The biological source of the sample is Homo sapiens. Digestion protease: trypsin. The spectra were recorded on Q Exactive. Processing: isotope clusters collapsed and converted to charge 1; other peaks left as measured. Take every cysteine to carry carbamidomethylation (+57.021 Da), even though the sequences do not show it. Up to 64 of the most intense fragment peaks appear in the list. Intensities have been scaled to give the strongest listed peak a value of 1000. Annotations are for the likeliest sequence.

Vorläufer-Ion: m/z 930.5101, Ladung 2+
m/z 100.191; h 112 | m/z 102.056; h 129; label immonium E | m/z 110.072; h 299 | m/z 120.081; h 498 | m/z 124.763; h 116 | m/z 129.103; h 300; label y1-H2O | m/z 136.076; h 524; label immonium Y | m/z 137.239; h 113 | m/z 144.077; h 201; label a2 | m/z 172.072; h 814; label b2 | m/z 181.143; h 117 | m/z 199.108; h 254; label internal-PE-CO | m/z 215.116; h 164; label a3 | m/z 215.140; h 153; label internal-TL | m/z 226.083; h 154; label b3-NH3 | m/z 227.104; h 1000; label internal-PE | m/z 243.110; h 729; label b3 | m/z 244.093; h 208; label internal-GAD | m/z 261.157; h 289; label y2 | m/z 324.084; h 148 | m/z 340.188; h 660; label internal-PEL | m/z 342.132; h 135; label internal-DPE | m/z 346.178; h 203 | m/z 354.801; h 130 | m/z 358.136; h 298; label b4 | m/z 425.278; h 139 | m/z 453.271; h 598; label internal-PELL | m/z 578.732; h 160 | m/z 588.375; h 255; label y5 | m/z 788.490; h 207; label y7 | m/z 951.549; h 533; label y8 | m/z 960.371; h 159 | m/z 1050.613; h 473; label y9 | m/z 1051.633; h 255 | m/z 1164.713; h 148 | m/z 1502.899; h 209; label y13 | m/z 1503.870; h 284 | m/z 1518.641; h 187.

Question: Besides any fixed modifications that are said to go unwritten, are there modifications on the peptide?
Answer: The answer is no.

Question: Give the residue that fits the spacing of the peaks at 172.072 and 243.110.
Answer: Observed difference: 71.038. Matching residue: alanine (A). Residue mass: 71.037.

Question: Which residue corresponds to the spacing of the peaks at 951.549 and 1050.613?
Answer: That is a gap of 99.064, so it matches valine (V) (residue mass 99.068).

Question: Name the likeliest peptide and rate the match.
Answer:
  NGADPELLVYTVTLINK	99%

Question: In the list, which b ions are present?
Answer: b2, b3 and b4.